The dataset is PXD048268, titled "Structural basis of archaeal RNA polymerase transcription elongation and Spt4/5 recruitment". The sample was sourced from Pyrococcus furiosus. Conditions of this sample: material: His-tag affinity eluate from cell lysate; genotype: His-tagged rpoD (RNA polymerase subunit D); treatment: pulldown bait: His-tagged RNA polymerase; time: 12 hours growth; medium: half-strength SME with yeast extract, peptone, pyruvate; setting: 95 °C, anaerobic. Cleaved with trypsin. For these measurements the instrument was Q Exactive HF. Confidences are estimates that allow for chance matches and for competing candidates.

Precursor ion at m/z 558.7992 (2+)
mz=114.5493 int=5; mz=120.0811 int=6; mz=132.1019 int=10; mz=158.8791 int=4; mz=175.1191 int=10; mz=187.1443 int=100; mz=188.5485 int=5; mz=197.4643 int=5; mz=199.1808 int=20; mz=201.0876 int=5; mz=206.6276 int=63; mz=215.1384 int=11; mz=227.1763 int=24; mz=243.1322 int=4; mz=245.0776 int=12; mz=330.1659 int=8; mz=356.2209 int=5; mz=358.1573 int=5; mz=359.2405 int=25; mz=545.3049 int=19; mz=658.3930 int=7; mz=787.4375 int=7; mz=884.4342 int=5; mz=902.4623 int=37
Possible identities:
1. TLDEIADIAR, secure, 99%
Modifications: none
Chemical formula: C47H81N13O18
From protein: Transcription initiation factor IIB (tfb, P61998)
Residues: 171-180
Order taken from the database: T1-L2, A6-D7, I8-A9
Assignments: {"175.1191": "y1", "359.2405": "y3", "545.3049": "y5", "658.3930": "y6", "787.4375": "y7", "902.4623": "y8", "215.1384": "b2", "330.1659": "b3", "884.4342": "y8-H2O", "187.1443": "a2", "243.1322": "internal EI", "245.0776": "internal DE"}